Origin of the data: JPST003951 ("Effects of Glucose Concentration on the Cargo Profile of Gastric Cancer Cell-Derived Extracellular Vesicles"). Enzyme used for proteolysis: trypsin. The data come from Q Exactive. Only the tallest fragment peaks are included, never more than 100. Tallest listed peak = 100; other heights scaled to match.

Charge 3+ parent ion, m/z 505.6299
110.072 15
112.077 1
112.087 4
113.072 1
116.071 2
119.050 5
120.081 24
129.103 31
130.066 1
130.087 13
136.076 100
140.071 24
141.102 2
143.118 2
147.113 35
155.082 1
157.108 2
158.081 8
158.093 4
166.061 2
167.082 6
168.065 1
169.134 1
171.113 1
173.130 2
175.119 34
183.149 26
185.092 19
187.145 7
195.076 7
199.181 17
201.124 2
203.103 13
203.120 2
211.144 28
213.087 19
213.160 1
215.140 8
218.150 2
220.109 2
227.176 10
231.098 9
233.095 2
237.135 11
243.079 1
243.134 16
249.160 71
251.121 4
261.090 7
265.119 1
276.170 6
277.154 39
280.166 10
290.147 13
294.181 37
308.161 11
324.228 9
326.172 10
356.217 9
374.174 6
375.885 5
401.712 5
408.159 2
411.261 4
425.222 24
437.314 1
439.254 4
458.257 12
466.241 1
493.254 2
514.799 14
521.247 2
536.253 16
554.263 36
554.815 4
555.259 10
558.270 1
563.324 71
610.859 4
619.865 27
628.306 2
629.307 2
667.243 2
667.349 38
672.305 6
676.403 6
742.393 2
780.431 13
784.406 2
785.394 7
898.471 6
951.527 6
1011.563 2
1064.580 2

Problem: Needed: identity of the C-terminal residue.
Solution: R, arginine.

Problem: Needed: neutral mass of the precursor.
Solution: It is 1513.868 Da, since (m/z − 1.00728) × 3 gives that value.

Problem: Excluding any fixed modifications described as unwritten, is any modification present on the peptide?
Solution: The answer is no.

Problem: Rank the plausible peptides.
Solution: YLLPLILGGREDR
Certainty: very high, 99%

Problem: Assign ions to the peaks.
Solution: Imm-Y = 136.076 | y10++ = 563.324 | a2 = 249.160 | b2 = 277.154 | y1 = 175.119 | y11++ = 619.865 | y9++ = 514.799 | y2 = 290.147 | y8++ = 458.257 | LLP internal = 324.228 | y7-NH3 = 785.394 | y6-NH3 = 672.305 | y12++ = 676.403 | y8-NH3 = 898.471 | y10+++ = 375.885 | y7++ = 401.712 | y10-NH3++ = 554.815 | Imm-R-NH3 = 112.087 | y11-H2O++ = 610.859 | y1-NH3 = 158.093 | y9-NH3 = 1011.563 | y7-H2O = 784.406 | y1-H2O = 157.108 | y4-NH3 = 558.270 | LLPL internal = 437.314